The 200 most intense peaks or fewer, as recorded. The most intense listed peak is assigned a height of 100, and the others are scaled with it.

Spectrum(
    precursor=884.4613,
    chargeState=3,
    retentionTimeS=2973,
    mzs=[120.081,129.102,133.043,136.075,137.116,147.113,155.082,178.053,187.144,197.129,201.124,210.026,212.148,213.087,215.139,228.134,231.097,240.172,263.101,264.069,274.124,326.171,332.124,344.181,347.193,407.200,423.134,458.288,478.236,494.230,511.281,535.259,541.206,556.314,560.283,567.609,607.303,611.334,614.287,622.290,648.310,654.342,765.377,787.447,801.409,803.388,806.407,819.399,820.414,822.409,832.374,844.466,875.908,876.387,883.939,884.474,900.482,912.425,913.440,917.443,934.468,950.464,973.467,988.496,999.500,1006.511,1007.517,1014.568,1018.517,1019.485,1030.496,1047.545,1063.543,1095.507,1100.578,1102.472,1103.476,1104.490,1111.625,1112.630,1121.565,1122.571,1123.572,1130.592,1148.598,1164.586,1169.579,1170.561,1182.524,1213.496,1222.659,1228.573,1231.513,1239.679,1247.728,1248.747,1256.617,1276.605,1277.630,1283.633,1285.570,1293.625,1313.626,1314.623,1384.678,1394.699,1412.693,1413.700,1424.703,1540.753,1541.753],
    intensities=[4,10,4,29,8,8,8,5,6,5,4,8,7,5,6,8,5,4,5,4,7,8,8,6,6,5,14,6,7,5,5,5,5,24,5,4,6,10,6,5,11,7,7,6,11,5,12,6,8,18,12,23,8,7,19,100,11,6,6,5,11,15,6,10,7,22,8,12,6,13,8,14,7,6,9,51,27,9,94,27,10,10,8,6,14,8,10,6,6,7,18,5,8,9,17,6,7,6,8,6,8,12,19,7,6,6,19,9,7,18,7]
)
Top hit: K[Label:13C(6)15N(2)]YGGPPPDSVYSGVQPGIGTEVFVGK[Label:13C(6)15N(2)]
Reliability: very strong
Mods: a heavy SILAC label on K1 and a heavy SILAC label on K26 | Elemental formula: C109[13C]12H183N25[15N]4O37 | Bonds covered: 13 of 25 | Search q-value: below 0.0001 | Protein: Heterogeneous nuclear ribonucleoprotein R (HNRNPR, O43390) | Protein's organism: Homo sapiens | Measured neutral mass: 2650.362 Da
Ions assigned: 120.081 -> F immonium; 136.075 -> Y immonium; 137.116 -> y1-H2O; 212.148 -> y2; 228.134 -> internal GIG; 458.288 -> y4; 511.281 -> b5; 556.314 -> y11++; 611.334 -> y12-H2O++; 648.310 -> b13-H2O++; 787.447 -> y7; 803.388 -> b8-NH3; 819.399 -> b16++; 820.414 -> b8; 844.466 -> y8; 988.496 -> b10-H2O; 1006.511 -> b10; 1007.517 -> b10 isotope; 1014.568 -> y10; 1111.625 -> y11; 1112.630 -> y11 isotope; 1169.579 -> b11; 1222.659 -> y12-NH3; 1239.679 -> y12; 1256.617 -> b12; 1313.626 -> b13; 1314.623 -> b13 isotope; 1394.699 -> b14-H2O; 1412.693 -> b14; 1413.700 -> b14 isotope; 1540.753 -> b15; 1541.753 -> b15 isotope

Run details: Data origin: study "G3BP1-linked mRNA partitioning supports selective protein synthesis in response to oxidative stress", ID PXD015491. Origin (species): Homo sapiens. The sample: strain: PC-3; material: cells; extract: streptavidin pull-down of APEX-biotinylated proteins; silac mix: light empty-vector APEX control and heavy APEX-G3BP1. Digest: trypsin. For these measurements the instrument was Orbitrap Fusion Lumos and fragmentation was done by HCD.